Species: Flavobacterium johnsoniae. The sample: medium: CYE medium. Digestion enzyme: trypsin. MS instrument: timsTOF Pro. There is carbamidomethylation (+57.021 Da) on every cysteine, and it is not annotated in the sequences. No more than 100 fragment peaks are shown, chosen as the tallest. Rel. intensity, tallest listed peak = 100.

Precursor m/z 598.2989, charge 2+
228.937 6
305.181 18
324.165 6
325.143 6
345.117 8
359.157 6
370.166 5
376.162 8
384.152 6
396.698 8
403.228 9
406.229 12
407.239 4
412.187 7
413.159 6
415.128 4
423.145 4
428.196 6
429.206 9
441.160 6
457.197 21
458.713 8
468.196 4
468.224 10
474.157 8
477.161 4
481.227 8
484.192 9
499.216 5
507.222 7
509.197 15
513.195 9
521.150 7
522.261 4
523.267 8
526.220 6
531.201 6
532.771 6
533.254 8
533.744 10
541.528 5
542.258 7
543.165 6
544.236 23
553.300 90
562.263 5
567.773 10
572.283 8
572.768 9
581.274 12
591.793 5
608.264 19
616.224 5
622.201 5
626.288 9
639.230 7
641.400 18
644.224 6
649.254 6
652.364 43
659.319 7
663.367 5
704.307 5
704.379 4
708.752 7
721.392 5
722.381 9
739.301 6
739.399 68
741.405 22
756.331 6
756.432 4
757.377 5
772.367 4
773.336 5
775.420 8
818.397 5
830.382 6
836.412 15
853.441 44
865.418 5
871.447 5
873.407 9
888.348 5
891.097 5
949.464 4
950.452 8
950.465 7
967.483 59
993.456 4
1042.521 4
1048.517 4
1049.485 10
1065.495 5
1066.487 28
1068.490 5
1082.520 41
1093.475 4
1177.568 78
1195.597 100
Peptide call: LDNNSVFTGTK [99%]
Modified residues: none | Theoretical neutral mass: 1194.5881 Da | Intensity explained: 45% | Bond coverage: 9 of 10 | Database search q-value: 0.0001 | Taxon: Flavobacterium johnsoniae | Order not fixed by the main ion series: G9-T10
Fragment assignments: {"305.181": "y3", "406.229": "y4", "553.300": "y5", "652.364": "y6", "739.399": "y7", "853.441": "y8", "967.483": "y9", "1082.520": "y10", "544.236": "b5", "1049.485": "b10", "721.392": "y7-H2O", "836.412": "y8-NH3", "949.464": "y9-H2O", "950.452": "y9-NH3", "526.220": "b5-H2O", "772.367": "b7-H2O", "873.407": "b8-H2O", "1195.597": "p"}